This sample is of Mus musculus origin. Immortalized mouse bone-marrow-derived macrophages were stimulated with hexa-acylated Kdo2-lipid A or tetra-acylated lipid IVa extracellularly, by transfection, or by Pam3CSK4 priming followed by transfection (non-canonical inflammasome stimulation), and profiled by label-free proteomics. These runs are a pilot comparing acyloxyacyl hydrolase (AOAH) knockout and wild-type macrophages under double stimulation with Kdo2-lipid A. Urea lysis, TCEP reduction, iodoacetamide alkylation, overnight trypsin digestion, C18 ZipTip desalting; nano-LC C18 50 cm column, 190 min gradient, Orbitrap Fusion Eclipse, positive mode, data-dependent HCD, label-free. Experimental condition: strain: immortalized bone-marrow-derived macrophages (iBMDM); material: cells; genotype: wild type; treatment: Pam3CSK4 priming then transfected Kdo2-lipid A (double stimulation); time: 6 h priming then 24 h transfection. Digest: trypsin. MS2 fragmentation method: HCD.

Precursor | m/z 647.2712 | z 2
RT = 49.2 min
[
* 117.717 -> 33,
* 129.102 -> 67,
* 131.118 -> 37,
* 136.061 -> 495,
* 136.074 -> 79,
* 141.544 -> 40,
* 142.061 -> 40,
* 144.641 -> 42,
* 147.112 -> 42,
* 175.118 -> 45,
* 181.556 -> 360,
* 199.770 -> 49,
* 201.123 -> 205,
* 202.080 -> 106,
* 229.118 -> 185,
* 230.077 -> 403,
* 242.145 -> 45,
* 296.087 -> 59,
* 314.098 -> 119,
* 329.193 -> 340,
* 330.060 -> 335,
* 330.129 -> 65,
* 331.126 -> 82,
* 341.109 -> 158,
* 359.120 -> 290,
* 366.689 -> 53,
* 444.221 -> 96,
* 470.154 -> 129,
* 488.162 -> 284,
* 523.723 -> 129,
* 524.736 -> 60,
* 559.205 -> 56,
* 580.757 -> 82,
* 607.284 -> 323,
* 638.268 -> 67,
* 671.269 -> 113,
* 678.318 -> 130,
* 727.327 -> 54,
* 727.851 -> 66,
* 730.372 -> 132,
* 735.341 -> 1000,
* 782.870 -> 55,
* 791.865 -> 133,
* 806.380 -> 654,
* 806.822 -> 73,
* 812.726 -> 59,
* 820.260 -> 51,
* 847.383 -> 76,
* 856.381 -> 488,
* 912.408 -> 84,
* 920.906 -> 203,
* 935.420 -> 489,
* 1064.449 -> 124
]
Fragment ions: 136.074: imm. Y, 175.118: y1, 202.080: a2, 230.077: b2, 329.193: y3, 330.129: int(EEA), 331.126: a3, 341.109: b3-H2O, 359.120: b3, 444.221: y4, 470.154: b4-H2O, 488.162: b4, 559.205: b5, 607.284: y5, 638.268: precursor-H2O^2, 678.318: y6, 735.341: y7, 806.380: y8, 935.420: y9
Rank 1: [+57.0215]-DGEEAGAYDGPR, doubtful, 35% / D[+57.0215]GEEAGAYDGPR, doubtful, 30%
The fragments leave the site open.